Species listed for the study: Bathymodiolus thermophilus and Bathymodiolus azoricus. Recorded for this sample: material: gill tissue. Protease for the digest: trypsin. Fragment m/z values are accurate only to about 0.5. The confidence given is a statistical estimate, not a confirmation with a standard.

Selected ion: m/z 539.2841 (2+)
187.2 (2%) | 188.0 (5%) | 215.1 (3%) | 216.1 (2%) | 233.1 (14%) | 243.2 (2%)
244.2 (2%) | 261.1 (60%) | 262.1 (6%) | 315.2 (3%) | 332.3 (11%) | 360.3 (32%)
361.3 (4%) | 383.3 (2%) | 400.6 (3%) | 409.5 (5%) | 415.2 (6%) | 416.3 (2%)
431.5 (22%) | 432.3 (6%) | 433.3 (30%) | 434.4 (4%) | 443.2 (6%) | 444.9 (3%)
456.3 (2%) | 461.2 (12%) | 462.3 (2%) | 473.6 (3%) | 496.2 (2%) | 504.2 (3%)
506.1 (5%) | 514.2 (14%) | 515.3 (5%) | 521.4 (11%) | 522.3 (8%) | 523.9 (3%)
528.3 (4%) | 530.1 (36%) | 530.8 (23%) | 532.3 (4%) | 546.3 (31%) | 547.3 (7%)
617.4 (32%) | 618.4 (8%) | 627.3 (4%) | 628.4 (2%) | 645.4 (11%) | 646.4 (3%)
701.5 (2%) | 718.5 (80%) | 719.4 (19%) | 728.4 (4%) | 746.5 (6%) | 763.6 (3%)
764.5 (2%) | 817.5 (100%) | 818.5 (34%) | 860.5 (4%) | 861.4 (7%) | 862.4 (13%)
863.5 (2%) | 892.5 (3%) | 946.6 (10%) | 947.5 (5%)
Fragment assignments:
332.3: y3 +NAK
433.3: y4 +T
546.3: y5 +I
617.4: y6 +A
718.5: y7 +T
817.5: y8 +V
946.6: y9 +E
261.1: b2 +ME
360.3: b3 +V
461.2: b4 +T
532.3: b5 +A
645.4: b6 +I
746.5: b7 +T
860.5: b8 +N
315.2: y3-NH3
415.2: y4-H2O
528.3: y5-H2O
243.2: b2-H2O
443.2: b4-H2O
514.2: b5-H2O
627.3: b6-H2O
728.4: b7-H2O
233.1: a2
530.1: p-H2O(2+)
361.3: b3 13C
434.4: y4 13C
462.3: b4 13C
515.3: b5-H2O 13C
547.3: y5 13C
618.4: y6 13C
646.4: b6 13C
719.4: y7 13C
818.5: y8 13C
947.5: y9 13C
Possible identities: {"MEVTAITNAK": "99%"}
Molecular formula: C45H80N12O16S
Monoisotopic mass: 1076.5536 Da
Error: +0.0 ppm
Bonds covered: 8 of 9
Neutral mass: 1076.554 Da